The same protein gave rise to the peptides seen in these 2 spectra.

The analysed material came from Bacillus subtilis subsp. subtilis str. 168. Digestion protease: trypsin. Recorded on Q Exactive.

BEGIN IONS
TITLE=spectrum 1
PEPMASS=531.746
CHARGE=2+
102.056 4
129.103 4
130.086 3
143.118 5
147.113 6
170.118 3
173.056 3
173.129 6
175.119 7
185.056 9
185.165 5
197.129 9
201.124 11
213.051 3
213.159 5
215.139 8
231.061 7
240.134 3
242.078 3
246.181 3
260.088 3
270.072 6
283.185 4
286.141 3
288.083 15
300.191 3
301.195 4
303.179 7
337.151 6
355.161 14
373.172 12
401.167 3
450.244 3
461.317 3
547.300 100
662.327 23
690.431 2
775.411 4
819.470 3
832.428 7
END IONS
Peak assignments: y1 175.12, y3 303.18, y4 450.24, y5 547.30, y6 662.33, y7 775.41, y8 832.43, b2 231.06, b3 288.08, b4 401.17, b2-H2O 213.05, b3-H2O 270.07, a3 260.09, a4 373.17, N(deam)G internal 173.06, N(deam)GI internal 286.14
Putative IDs:
1) DN(deam)GIDPFGAR - 98%

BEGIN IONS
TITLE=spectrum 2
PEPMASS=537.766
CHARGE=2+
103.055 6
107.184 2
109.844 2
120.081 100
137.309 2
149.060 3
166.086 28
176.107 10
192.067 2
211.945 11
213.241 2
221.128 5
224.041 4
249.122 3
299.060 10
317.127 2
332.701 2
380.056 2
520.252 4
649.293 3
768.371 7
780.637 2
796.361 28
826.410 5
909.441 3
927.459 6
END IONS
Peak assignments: y1 166.09, y6 826.41, y7 927.46, b2 249.12, b4 520.25, b6 796.36, b7 909.44, a2 221.13, a6 768.37, immonium F 120.08
Putative IDs:
1) FTDRFELF - 98%

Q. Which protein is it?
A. Lysine--tRNA ligase (lysS, P37477).

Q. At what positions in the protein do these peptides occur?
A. DNGIDPFGAR (27-36), FTDRFELF (405-412).

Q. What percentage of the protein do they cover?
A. The coverage comes to 18 of 499 residues, or 4%.